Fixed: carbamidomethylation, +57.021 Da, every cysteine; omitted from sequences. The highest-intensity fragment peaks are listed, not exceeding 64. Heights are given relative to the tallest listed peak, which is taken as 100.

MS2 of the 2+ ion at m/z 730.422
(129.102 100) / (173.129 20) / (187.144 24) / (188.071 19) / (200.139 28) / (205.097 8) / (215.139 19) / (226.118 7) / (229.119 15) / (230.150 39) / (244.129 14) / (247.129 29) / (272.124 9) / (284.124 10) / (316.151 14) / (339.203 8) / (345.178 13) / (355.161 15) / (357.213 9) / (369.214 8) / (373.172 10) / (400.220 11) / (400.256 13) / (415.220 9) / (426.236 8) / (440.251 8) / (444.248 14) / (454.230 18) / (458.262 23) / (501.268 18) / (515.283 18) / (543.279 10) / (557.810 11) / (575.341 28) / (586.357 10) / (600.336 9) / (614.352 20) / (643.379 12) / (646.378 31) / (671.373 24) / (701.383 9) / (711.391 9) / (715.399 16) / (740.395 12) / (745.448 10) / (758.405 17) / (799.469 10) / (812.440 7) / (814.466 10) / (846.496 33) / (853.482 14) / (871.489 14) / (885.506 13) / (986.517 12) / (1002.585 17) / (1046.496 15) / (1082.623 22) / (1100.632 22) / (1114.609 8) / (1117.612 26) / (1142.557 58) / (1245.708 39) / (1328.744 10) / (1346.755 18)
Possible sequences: {"ITKDGVTVAKSIDL": "very strong, 99%"}
Elemental formula: C64H114N16O22 | Intensity explained: 49% | Bond coverage: 12 of 13 | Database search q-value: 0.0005 | Source protein: Chaperonin homolog Hsp-60, mitochondrial (hsp-60, P50140) | Position in protein: 64-77 | Species: Caenorhabditis elegans | Termini: one end was not made by the enzyme
Matched peaks:
187.144 a2
215.139 b2
229.119 y2-18
247.129 y2
272.124 internal DGV
316.151 internal SID
345.178 internal TKD
357.213 internal GVTV
373.172 internal DGVT
400.220 internal KDGV
400.256 internal TVAK
440.251 b4-18
444.248 internal KSID
458.262 b4
515.283 b5
575.341 y5
586.357 a6
614.352 b6
646.378 y6
715.399 b7
745.448 y7
814.466 b8
846.496 y8
885.506 b9
1002.585 y10
1082.623 b11-18
1100.632 b11
1117.612 y11
1245.708 y12
1328.744 b13
1346.755 y13

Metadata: The analysed material came from Caenorhabditis elegans. Recorded for this sample: strain: syp-4::ha(ie29); gfp::cosa-1(meIs8); genotype: HA-tagged SYP-4, GFP-tagged COSA-1; material: meiotic nuclei from germline; time: young adult (48 hours after L1); medium: peptone-enriched nematode growth medium with E. coli OP50; treatment: bait: anti-HA antibody (SYP-4::HA); extract: anti-HA immunoprecipitation, in-gel digestion. Proteins were digested with chymotrypsin.